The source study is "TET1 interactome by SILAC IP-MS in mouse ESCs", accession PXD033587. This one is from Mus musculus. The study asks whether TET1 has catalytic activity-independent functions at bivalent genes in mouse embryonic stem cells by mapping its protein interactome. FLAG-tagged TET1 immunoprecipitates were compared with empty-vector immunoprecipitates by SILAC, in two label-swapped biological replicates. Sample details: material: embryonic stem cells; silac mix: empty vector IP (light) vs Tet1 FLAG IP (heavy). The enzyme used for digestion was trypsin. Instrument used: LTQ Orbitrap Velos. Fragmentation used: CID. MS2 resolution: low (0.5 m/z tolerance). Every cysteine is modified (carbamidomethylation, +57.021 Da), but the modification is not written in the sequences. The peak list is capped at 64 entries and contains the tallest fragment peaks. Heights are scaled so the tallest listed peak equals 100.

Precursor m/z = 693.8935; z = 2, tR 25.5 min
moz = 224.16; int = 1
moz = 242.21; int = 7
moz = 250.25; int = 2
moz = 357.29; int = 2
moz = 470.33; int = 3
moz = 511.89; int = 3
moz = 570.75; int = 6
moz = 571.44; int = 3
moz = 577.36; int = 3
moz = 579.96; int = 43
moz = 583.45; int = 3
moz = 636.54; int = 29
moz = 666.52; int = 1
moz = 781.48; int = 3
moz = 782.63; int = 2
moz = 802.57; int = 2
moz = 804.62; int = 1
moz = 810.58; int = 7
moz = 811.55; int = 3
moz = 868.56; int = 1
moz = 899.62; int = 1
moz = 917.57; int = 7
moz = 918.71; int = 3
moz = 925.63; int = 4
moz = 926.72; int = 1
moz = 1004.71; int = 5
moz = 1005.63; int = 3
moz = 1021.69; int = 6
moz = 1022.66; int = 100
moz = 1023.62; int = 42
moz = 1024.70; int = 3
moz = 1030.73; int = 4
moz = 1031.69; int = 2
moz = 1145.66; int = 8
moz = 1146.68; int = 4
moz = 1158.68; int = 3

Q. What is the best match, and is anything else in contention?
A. DIK[+8.0142]PDNLLLDSK[+8.0142] - 99%

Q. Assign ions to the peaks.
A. y9 = 1022.66 | y10++ = 579.96 | y9 13C = 1023.62 | y11++ = 636.54 | b10 = 1145.66 | y7 = 810.58 | b8 = 917.57 | y2 = 242.21 | y9-H2O = 1004.71 | b9 = 1030.73 | b10 13C = 1146.68 | y8 = 925.63 | y10 = 1158.68 | b8 13C = 918.71 | y5 = 583.45 | y7 13C = 811.55 | b5 = 577.36 | y4 = 470.33 | y9++ = 511.89 | y3 = 357.29 | b9 13C = 1031.69 | b8-H2O = 899.62 | y2-H2O = 224.16 | y8 13C = 926.72